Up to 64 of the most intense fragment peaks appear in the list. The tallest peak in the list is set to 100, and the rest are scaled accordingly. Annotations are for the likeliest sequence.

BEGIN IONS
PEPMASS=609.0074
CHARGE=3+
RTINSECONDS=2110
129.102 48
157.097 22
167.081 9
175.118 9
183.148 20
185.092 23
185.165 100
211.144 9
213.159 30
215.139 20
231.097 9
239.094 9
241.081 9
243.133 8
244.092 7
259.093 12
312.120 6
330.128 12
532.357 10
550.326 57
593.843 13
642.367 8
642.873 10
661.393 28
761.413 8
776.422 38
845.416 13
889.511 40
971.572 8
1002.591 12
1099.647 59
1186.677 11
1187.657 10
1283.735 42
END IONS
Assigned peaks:
- 532.357: y4
- 661.393: y5
- 776.422: y6
- 889.511: y7
- 1002.591: y8
- 1099.647: y9
- 550.326: y9++
- 1186.677: y10
- 593.843: y10++
- 1283.735: y11
- 642.367: y11++
- 213.159: b2
- 129.102: y1-H2O
- 185.165: a2
- 157.097: int PS-CO
- 167.081: int PS-H2O
- 183.148: int PL-CO
- 185.092: int PS
- 211.144: int PL
- 215.139: int LE-CO
- 231.097: int EE-CO
- 241.081: int EE-H2O
- 243.133: int LE
- 259.093: int EE
- 312.120: int EEA-H2O
- 330.128: int EEA
- 642.873: y11++ 13C
ID: VLEEAPSPLLDEKTRK
Conf.: 0.99
PTMs: none; Molecular formula: C80H137N21O27; Calculated mass: 1823.9993 Da; Order not fixed by the main ion series: V1-L2, E3-A5, K13-K16

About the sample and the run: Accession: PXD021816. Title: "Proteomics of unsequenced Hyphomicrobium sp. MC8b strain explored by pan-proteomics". The sample is from Hyphomicrobium sp. MC8b. The sample was digested using trypsin. Data acquired on Q Exactive HF.